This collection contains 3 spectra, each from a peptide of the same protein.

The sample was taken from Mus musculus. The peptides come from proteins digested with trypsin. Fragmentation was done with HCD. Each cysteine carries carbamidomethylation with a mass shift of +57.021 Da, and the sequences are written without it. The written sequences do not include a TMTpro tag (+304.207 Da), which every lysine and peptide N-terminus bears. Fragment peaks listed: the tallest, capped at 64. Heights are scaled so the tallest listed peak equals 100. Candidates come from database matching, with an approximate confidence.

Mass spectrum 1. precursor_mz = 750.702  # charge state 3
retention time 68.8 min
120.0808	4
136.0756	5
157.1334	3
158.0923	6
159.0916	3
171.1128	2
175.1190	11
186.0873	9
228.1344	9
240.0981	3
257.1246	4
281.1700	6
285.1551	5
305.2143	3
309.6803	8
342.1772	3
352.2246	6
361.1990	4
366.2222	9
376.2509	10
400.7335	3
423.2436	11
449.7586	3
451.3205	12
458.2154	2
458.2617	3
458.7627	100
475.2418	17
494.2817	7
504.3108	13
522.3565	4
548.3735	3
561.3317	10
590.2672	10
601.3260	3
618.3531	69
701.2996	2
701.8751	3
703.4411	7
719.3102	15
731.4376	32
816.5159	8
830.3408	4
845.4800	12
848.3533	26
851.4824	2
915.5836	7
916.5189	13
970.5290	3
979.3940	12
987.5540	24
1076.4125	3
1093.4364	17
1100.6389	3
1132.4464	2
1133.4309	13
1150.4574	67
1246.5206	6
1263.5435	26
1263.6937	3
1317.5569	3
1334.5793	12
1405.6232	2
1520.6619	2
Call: AQGGINAALGNMEEDNWR - 99%
Fragment annotation:
* 158.0923 = y1-NH3
* 159.0916 = Imm-W
* 171.1128 = int. GI
* 175.1190 = y1
* 186.0873 = int. QG
* 228.1344 = int. IN
* 257.1246 = int. NAA
* 285.1551 = int. GIN
* 305.2143 = intact tag
* 342.1772 = int. GGIN
* 361.1990 = y2
* 376.2509 = b1
* 458.2154 = y3-NH3
* 475.2418 = y3
* 504.3108 = b2
* 561.3317 = b3
* 590.2672 = y4
* 601.3260 = b4-NH3
* 618.3531 = b4
* 701.2996 = y5-H2O
* 703.4411 = a5
* 719.3102 = y5
* 731.4376 = b5
* 830.3408 = y6-H2O
* 845.4800 = b6
* 848.3533 = y6
* 916.5189 = b7
* 970.5290 = b8-NH3
* 979.3940 = y7
* 987.5540 = b8
* 1076.4125 = y8-NH3
* 1093.4364 = y8
* 1100.6389 = b9
* 1132.4464 = y9-H2O
* 1133.4309 = y9-NH3
* 1150.4574 = y9
* 1246.5206 = y10-NH3
* 1263.5435 = y10
* 1317.5569 = y11-NH3
* 1334.5793 = y11
* 1405.6232 = y12

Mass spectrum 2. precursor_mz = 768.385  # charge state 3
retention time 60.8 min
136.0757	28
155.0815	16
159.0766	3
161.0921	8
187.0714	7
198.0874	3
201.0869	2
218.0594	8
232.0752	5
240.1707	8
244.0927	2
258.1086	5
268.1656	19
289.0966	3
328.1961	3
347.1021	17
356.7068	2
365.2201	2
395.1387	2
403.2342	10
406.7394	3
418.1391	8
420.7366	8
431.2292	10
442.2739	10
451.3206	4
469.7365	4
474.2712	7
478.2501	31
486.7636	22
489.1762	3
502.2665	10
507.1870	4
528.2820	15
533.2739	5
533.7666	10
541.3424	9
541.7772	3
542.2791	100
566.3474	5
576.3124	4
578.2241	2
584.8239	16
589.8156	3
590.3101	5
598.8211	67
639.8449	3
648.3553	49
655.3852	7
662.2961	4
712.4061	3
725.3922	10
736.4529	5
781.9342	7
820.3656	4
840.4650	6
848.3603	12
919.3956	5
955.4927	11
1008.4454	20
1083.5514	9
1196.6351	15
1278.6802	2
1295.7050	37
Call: HVNGQDQIVPGLYACGEAA - 99%
Fragment annotation:
* 136.0757 = Imm-Y
* 155.0815 = int. PG
* 159.0766 = int. GE-CO
* 161.0921 = y2
* 187.0714 = int. GE
* 201.0869 = int. EA
* 218.0594 = int. CG
* 232.0752 = int. AC
* 244.0927 = int. QD
* 258.1086 = int. GEA
* 268.1656 = int. PGL
* 289.0966 = int. ACG
* 328.1961 = b3(2+)
* 347.1021 = int. CGE
* 356.7068 = b4(2+)
* 395.1387 = int. YAC
* 418.1391 = int. ACGE
* 420.7366 = b5(2+)
* 431.2292 = int. PGLY
* 442.2739 = b1
* 469.7365 = b6-NH3(2+)
* 478.2501 = b6(2+)
* 489.1762 = y5-H2O
* 502.2665 = int. PGLYA
* 507.1870 = y5
* 533.2739 = b7-H2O(2+)
* 533.7666 = b7-NH3(2+)
* 541.3424 = b2
* 542.2791 = b7(2+)
* 578.2241 = y6
* 589.8156 = b8-H2O(2+)
* 590.3101 = b8-NH3(2+)
* 598.8211 = b8(2+)
* 639.8449 = b9-NH3(2+)
* 648.3553 = b9(2+)
* 655.3852 = b3
* 662.2961 = int. PGLYAC
* 712.4061 = b4
* 725.3922 = b11(2+)
* 781.9342 = b12(2+)
* 840.4650 = b5
* 955.4927 = b6
* 1008.4454 = y10
* 1083.5514 = b7
* 1196.6351 = b8
* 1278.6802 = b9-NH3
* 1295.7050 = b9

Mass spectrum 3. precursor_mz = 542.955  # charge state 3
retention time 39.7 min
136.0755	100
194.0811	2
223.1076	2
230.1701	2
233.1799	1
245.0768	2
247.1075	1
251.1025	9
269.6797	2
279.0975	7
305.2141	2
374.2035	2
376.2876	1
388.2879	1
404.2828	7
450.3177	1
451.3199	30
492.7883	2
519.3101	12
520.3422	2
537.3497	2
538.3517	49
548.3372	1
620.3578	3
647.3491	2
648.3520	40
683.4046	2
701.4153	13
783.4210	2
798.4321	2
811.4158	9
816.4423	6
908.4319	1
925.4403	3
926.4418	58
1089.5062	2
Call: VDEYDYSK - 99%
Fragment annotation:
* 136.0755 = Imm-Y
* 223.1076 = int. YS-CO
* 245.0768 = int. DE
* 251.1025 = int. YS
* 269.6797 = y2(2+)
* 279.0975 = int. YD
* 305.2141 = intact tag
* 376.2876 = a1
* 404.2828 = b1
* 451.3199 = y1
* 519.3101 = b2
* 520.3422 = y2-H2O
* 538.3517 = y2
* 620.3578 = a3
* 648.3520 = b3
* 683.4046 = y3-H2O
* 701.4153 = y3
* 783.4210 = a4
* 798.4321 = y4-H2O
* 811.4158 = b4
* 816.4423 = y4
* 908.4319 = b5-H2O
* 926.4418 = b5
* 1089.5062 = b6

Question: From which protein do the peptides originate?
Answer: Succinate dehydrogenase [ubiquinone] flavoprotein subunit, mitochondrial (Sdha, Q8K2B3).

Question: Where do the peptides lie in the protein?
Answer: AQGGINAALGNMEEDNWR (103-120), HVNGQDQIVPGLYACGEAA (424-442), VDEYDYSK (601-608).

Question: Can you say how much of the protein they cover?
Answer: 7% of the protein: 45 of 664 residues.